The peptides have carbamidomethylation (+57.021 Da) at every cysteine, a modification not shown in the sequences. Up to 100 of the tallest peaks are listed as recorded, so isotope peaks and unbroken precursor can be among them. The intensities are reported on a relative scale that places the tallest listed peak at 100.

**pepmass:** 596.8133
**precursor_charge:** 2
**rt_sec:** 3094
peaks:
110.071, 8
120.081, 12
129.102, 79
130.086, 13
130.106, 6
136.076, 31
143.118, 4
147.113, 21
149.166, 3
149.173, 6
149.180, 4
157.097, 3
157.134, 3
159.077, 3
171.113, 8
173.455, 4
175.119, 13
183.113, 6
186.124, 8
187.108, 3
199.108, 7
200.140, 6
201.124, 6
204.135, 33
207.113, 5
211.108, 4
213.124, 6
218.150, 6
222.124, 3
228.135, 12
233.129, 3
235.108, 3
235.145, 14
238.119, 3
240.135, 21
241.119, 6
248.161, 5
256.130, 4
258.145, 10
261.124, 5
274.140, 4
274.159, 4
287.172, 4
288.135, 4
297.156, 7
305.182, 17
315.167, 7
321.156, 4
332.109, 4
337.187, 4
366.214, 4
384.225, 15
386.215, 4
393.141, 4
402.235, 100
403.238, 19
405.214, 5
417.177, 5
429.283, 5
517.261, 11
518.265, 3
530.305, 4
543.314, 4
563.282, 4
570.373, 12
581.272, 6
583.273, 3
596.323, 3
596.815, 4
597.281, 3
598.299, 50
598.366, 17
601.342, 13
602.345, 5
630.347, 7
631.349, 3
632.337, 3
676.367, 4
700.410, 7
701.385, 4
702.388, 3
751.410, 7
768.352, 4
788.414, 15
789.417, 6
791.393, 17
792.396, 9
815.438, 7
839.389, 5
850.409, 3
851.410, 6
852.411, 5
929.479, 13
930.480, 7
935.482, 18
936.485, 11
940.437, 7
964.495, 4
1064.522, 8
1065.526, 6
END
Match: KEFSALDPTGK
Certainty: high
Modifications: none | Elemental formula: C53H85N13O18 | Calculated monoisotopic mass: 1191.6136 Da | Error: -1.3 ppm | Explained intensity: 57% | Species: Fusobacterium nucleatum
Peaks accounted for: y4 402.235, y1-H2O 129.102, y2 204.135, b2-H2O 240.135, y1 147.113, y4 iso1 403.238, y9 935.482, b7 791.393, y3 305.182, y4-H2O 384.225, y8 788.414, y1-NH3 130.086, immonium F 120.081, y5 517.261, y9 iso1 936.485, b2 258.145, b7 iso1 792.396, int PT-CO 171.113, y10 1064.522, y2-H2O 186.124, int PT 199.108, y6 630.347, b2-NH3 241.119, y8 iso1 789.417, y1-H2O iso1 130.106, y10 iso1 1065.526, b3 405.214, int FS-CO 207.113, y7 701.385, b6 676.367, parent 2+ 596.815, y3-H2O 287.172, int PTG 256.130, b5 563.282, int PTG-H2O 238.119, y5 iso1 518.265, int SA 159.077, y2-NH3 187.108, y7 iso1 702.388, y6 iso1 631.349, int FS 235.108
Probable co-eluting peptide: VYNDVAQLNR, 2+, precursor 596.31. Ions: y1 175.119, y4 530.305, y5 601.342, y6 700.410, y7 815.438, y8 929.479

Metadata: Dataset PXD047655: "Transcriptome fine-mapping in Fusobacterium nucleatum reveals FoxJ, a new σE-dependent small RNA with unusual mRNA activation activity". In terms of species, the sample is from Fusobacterium nucleatum subsp. nucleatum ATCC 23726. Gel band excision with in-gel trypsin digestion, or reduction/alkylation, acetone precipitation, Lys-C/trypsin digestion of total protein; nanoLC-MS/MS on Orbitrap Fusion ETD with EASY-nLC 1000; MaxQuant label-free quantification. Experimental condition: strain: ATCC 23726; material: cells; genome: NZ_CP028109.1. Digested with trypsin. Mass spectrometer Orbitrap Fusion, fragmentation HCD.